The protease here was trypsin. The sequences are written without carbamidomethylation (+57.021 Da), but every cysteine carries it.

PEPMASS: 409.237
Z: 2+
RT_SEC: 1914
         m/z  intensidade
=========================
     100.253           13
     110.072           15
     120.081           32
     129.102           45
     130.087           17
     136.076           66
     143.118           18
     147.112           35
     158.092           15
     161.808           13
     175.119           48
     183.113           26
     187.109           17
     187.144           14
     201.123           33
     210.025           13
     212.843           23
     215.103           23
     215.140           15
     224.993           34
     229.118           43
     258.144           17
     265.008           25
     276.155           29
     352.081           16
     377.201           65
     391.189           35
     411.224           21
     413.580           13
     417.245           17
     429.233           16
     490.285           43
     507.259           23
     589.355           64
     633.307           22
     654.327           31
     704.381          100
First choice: IDVITEK
Assignment confidence: leaning
Lower-ranked matches: LDTVLEK (doubtful)
Marked peaks, taking the likeliest candidate:
129.10: y1-H2O+
130.09: y1-NH3+
147.11: y1+
187.11: internal-DV-CO
187.14: internal-IT-CO
201.12: a2+
215.10: internal-DV
215.14: internal-IT
229.12: b2+
258.14: y2-H2O+
276.16: y2+
377.20: y3+
429.23: internal-DVIT
490.29: y4+
589.36: y5+
704.38: y6+